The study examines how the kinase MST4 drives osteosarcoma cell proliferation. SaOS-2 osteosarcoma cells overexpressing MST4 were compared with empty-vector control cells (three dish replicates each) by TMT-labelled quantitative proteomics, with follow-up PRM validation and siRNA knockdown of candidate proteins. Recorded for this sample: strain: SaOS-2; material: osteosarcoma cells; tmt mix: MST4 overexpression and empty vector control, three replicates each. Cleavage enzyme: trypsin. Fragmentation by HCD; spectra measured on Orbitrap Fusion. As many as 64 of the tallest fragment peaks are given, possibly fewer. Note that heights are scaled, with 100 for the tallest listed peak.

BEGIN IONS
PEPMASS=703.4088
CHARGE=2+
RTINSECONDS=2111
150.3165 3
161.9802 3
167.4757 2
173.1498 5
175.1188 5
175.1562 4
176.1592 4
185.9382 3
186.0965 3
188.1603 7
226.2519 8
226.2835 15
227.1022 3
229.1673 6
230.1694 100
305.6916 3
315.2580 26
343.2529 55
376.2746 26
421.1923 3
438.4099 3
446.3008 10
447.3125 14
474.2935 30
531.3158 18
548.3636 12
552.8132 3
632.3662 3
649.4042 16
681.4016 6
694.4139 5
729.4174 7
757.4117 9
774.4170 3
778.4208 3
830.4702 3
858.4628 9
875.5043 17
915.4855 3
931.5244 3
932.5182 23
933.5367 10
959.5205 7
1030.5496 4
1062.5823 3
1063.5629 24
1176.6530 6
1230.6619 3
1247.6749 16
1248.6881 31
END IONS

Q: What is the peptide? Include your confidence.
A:
1. (tmt)-LMGPETTAK(tmt)	confident, 99%

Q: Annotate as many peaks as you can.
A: [(227.1022, "internal-PE"), (230.1694, "cleaved tag"), (315.2580, "a1"), (343.2529, "b1"), (376.2746, "y1"), (446.3008, "a2"), (447.3125, "y2"), (474.2935, "b2"), (531.3158, "b3"), (548.3636, "y3"), (649.4042, "y4"), (694.4139, "parent-18(2+)"), (729.4174, "a5"), (757.4117, "b5"), (858.4628, "b6"), (875.5043, "y6"), (915.4855, "y7-17"), (932.5182, "y7"), (959.5205, "b7"), (1030.5496, "b8"), (1063.5629, "y8")]

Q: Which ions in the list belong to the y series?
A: y1, y2, y3, y4, y6, y7 and y8.